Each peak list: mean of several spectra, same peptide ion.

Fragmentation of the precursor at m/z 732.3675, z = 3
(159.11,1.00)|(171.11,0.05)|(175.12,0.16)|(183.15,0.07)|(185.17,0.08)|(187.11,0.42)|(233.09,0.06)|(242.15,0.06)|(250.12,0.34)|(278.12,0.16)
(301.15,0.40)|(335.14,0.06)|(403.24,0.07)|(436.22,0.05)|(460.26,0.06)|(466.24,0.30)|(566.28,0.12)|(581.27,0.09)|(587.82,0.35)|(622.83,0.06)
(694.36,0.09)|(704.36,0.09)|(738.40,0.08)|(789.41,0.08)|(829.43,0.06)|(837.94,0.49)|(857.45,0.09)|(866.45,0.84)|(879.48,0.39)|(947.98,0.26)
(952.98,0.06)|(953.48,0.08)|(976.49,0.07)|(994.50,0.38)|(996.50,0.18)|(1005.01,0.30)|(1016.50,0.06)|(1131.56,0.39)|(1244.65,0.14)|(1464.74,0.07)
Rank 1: SVNYGPLGYIHN[Deamidated]GKIDYQR - very strong
Modifications: deamidation on N12; Molecular formula: C99H147N27O30; Monoisotopic mass: 2194.0807 Da; Protein match: L-asparaginase 2 (ansB, P00805); Residues: 195-213; Protein's organism: Escherichia coli
Peak annotations:
- a2, 159.11
- int. LG, 171.11
- y1, 175.12
- b2, 187.11
- int. NY-CO, 250.12
- int. NY, 278.12
- b3, 301.15
- int. NYG, 335.14
- y3, 466.24
- y9++, 566.28
- y4, 581.27
- y10++, 622.83
- y5, 694.36
- y11++, 704.36
- y13++, 789.41
- y14-NH3++, 829.43
- y14++, 837.94
- y15-H2O++, 857.45
- y15++, 866.45
- y7, 879.48
- y16++, 947.98
- y8-H2O, 976.49
- y8, 994.50
- y17-NH3++, 996.50
- y17++, 1005.01
- y9, 1131.56
- y10, 1244.65
- y12, 1464.74

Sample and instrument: Organism of origin: Escherichia coli. Fragmentation | HCD.